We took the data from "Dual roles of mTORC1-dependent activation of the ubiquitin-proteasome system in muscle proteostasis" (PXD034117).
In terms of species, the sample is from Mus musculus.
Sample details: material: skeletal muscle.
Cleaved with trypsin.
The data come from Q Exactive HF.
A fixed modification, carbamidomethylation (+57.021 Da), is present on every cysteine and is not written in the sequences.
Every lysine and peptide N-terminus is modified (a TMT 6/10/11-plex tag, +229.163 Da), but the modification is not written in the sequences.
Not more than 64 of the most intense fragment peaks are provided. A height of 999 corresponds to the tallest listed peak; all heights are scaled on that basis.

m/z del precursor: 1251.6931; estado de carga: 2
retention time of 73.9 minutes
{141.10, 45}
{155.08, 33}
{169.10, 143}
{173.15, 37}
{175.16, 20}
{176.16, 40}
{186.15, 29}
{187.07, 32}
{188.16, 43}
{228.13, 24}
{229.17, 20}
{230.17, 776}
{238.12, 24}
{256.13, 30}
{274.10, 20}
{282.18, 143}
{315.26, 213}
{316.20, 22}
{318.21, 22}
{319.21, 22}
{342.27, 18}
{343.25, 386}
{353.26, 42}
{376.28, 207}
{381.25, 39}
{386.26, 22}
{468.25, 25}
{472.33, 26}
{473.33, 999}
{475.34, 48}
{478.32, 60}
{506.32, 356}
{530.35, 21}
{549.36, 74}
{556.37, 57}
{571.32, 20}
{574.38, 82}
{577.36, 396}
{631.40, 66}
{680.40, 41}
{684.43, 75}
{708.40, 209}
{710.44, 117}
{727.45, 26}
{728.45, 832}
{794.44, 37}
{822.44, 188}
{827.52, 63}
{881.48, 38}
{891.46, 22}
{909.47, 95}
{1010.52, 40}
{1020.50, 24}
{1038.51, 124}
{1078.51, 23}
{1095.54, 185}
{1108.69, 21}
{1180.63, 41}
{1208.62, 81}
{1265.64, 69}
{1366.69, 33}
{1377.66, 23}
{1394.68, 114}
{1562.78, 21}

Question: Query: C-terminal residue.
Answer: The residue is lysine (K).

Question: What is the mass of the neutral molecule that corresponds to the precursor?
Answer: Multiplying (m/z − 1.00728) by 2 gives a neutral mass of 2501.372 Da.

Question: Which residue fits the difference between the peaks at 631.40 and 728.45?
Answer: Measured gap 97.05 versus residue mass 97.05: a match to proline (P).

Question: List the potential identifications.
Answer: IYAMNSEGLGEPALVPGTPK, 0.99

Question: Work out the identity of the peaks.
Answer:
mz,ion
376.28,y1 +K
473.33,y2 +P
574.38,y3 +T
631.40,y4 +G
728.45,y5 +P
827.52,y6 +V
1108.69,y9 +PAL
343.25,b1 +I
506.32,b2 +Y
577.36,b3 +A
708.40,b4 +M
822.44,b5 +N
909.47,b6 +S
1038.51,b7 +E
1095.54,b8 +G
1208.62,b9 +L
1265.64,b10 +G
1394.68,b11 +E
1562.78,b13 +PA
556.37,y3-H2O
710.44,y5-H2O
891.46,b6-H2O
1020.50,b7-H2O
1078.51,b8-NH3
1377.66,b11-NH3
315.26,a1
478.32,a2
549.36,a3
680.40,a4
794.44,a5
881.48,a6
1010.52,a7
1180.63,a9
1366.69,a11
141.10,internal-PA-CO
155.08,internal-PG
169.10,internal-PA
187.07,internal-EG
228.13,internal-GLG
238.12,internal-PGT-H2O
256.13,internal-PGT
274.10,internal-SEG
282.18,internal-PAL
381.25,internal-PALV
230.17,tag ion

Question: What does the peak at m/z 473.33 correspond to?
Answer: mz=473.33; ion=y2; description=the last 2 residues (PK), charge 1+